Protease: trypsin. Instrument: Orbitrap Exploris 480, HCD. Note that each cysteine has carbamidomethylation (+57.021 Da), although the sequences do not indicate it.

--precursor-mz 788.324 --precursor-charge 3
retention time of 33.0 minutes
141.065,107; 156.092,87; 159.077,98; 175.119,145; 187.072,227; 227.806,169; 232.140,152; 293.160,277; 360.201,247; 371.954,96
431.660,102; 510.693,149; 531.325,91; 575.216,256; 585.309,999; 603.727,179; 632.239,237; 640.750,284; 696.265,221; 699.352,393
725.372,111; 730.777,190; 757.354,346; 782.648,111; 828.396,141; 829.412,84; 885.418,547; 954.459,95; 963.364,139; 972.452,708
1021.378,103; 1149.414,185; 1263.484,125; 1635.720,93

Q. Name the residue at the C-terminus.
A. The residue is arginine (R).

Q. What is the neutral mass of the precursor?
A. From (m/z − 1.00728) × 3 we get 2361.950 Da.

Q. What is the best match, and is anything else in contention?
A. GEGDHNHDTGEGGQSGENPQQGR
Estimated probability: 0.99

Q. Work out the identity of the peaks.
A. 159.08 (a2); 175.12 (y1); 187.07 (b2); 232.14 (y2); 293.16 (y5++); 360.20 (y3); 431.66 (b8++); 510.69 (b10++); 575.22 (b11++); 585.31 (y5); 603.73 (b12++); 632.24 (b13++); 696.27 (b14++); 699.35 (y6); 730.78 (b15-H2O++); 782.65 (prec-NH3+++); 828.40 (y7); 885.42 (y8); 963.36 (b9); 972.45 (y9); 1149.41 (b11); 1263.48 (b13)

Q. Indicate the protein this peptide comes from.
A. Spermine oxidase (Smox, Q99K82), residues 282 to 304.

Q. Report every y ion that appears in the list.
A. y1, y2, y3, y5, y6, y7, y8 and y9.